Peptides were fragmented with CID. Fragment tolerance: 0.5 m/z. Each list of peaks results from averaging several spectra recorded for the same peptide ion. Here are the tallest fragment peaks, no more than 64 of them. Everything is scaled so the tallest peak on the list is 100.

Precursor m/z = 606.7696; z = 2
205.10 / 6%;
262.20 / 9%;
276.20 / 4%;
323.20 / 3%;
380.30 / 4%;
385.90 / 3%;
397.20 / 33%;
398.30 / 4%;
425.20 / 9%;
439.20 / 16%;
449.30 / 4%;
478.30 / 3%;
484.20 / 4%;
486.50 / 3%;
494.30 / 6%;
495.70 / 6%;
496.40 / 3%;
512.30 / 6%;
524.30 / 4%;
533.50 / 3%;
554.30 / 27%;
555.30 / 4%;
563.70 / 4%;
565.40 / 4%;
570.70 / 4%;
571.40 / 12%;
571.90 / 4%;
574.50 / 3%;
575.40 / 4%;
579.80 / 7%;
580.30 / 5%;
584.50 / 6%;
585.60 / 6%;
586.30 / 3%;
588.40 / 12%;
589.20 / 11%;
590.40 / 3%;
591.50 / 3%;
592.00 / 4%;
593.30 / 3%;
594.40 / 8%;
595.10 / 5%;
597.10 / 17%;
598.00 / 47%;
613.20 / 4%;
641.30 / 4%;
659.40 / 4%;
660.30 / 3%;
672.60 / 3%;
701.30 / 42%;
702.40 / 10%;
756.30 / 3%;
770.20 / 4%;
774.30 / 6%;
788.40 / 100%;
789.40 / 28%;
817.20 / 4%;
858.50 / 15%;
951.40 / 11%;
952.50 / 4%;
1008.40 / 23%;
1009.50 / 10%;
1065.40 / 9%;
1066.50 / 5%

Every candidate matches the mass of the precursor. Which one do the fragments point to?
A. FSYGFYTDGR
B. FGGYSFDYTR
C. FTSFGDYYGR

B fits best. How many b and y ions match? 3 for A, 15 for B and 3 for C.

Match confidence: high
Annotated peaks: 788.40 = y6; 598.00 = precursor-H2O 2+; 701.30 = y5; 397.20 = a4; 789.40 = y6 M+1; 554.30 = y4; 1008.40 = y8; 439.20 = y3; 951.40 = y7; 1009.50 = y8 M+1; 702.40 = y5 M+1; 262.20 = b3; 1065.40 = y9; 425.20 = b4; 205.10 = b2; 774.30 = b7; 512.30 = b5; 1066.50 = y9 M+1; 952.50 = y7 M+1; 276.20 = y2; 641.30 = b6-H2O; 555.30 = y4 M+1; 659.40 = b6; 484.20 = a5; 756.30 = b7-H2O